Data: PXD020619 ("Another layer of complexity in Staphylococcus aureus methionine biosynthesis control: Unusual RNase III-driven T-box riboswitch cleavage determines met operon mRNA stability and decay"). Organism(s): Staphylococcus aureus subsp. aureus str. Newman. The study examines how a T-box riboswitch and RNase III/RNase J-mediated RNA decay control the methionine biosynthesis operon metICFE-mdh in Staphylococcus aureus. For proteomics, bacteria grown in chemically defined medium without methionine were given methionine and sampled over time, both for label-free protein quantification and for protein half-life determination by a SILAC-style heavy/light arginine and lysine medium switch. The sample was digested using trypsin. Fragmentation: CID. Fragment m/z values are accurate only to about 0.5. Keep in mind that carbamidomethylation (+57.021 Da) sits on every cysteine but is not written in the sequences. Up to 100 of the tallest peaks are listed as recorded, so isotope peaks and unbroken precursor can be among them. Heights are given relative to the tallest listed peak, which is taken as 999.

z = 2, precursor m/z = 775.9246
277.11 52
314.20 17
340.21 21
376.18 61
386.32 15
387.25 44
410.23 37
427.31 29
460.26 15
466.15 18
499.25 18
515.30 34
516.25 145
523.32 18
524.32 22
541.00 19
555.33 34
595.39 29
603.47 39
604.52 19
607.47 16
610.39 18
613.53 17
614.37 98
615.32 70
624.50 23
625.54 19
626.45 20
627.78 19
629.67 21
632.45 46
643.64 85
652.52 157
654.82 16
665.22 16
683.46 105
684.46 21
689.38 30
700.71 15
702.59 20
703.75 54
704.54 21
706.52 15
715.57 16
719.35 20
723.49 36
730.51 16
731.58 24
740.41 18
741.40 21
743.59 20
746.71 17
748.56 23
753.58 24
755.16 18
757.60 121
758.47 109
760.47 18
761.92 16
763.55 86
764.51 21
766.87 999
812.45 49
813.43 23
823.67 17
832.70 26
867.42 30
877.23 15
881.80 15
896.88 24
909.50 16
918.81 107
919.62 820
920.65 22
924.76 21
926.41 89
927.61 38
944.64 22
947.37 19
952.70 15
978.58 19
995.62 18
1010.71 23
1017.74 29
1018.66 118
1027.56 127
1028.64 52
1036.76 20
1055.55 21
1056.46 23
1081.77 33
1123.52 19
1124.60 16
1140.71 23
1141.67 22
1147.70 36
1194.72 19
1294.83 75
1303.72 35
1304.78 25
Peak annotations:
ion	m/z
parent-H2O++	766.87
y9	919.62
b4-NH3	516.25
b9	1027.56
y10	1018.66
b5-H2O	614.37
y12	1294.83
a3	376.18
b9 isotope	1028.64
b5	632.45
b3-NH3	387.25
y7	723.49
y11	1147.70
b4-H2O	515.30
y6	595.39
y5	524.32
y9 isotope	920.65
y3	340.21
Best match: QQFEVPVQAAIGQK[Label:13C(6)15N(2)]
Probability: 99%
PTMs: a heavy SILAC label on K14
Elemental formula: C63[13C]6H111N17[15N]2O21
Mass error: +0.2 ppm
Matched intensity: 52%
Measured neutral mass: 1549.835 Da
Residues the ladder does not order: P6-V7, A10-I11, G12-K14